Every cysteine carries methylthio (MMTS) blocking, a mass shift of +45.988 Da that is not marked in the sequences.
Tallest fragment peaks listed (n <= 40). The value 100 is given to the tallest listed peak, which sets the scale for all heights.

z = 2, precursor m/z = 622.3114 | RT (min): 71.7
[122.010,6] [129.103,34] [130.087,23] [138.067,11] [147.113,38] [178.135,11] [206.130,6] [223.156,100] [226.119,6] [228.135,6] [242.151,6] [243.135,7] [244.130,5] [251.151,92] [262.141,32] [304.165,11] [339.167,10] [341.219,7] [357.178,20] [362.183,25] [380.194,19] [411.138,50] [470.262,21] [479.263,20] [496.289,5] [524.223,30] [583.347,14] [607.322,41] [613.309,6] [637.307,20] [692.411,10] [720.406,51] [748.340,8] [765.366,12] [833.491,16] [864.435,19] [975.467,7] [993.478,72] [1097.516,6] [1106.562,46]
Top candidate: HLEVQLLCDK (prob. 99%)
PTMs: only the fixed ones
Monoisotopic mass: 1242.6101 Da
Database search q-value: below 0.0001
Assignments:
y1	147.11
y2	262.14
y3	411.14
y4	524.22
y5	637.31
y6	765.37
y7	864.44
y8	993.48
y9	1106.56
b2	251.15
b3	380.19
b4	479.26
b5	607.32
b5^2+	304.17
b6	720.41
b7	833.49
b9	1097.52
y1-18	129.10
y1-17	130.09
y2-18	244.13
y6-17	748.34
y8-18	975.47
b3-18	362.18
a2	223.16
a6	692.41
parent-18^2+	613.31
int. VQ	228.14
int. QL	242.15
int. LE	243.14
int. EVQ-18	339.17
int. VQL	341.22
int. EVQ	357.18
int. LEVQ	470.26

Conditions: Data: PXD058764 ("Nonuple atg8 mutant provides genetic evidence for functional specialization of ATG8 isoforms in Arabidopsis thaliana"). Species sampled: Arabidopsis thaliana. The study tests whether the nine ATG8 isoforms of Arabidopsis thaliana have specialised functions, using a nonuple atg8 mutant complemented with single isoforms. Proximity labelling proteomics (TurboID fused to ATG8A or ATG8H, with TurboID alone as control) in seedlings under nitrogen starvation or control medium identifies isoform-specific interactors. The sample was digested using trypsin. MS/MS on Orbitrap Exploris 480, fragmentation by HCD.